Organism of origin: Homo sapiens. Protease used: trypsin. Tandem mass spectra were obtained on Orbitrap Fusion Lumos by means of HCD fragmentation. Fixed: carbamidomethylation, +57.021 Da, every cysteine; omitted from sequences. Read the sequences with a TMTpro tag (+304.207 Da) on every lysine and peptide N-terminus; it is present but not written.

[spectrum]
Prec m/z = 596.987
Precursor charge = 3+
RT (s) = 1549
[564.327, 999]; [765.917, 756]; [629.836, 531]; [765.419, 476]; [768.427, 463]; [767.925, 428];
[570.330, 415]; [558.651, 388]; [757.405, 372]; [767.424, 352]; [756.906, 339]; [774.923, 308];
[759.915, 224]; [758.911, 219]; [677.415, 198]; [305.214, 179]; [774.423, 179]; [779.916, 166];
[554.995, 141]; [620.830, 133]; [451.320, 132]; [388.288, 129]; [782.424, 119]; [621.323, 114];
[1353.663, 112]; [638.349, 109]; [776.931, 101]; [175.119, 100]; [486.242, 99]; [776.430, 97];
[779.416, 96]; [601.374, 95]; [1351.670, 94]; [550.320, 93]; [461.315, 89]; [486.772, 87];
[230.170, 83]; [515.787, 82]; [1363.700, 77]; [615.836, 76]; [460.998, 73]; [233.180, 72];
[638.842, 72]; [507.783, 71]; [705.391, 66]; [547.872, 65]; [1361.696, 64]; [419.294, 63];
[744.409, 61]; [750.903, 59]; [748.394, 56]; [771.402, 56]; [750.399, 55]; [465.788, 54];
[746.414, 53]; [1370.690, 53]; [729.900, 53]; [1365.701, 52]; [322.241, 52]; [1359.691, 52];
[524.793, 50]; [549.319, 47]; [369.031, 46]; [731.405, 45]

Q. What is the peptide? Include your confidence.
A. RAS[Phospho]CPRPEK
Confidence: confident

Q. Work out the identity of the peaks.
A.
m/z 305.214: intact tag
m/z 451.320: y1
m/z 461.315: b1
m/z 465.788: y5 2+
m/z 507.783: b6-H3PO4 2+
m/z 564.327: prec-H3PO4 3+
m/z 601.374: b3-H3PO4
m/z 615.836: y8-H3PO4 2+
m/z 620.830: b8-H3PO4 2+
m/z 677.415: y3

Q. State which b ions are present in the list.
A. b1.

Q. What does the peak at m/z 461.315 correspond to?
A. At m/z 461.315 the ion is b1, which denotes the first residue (R), charge 1+.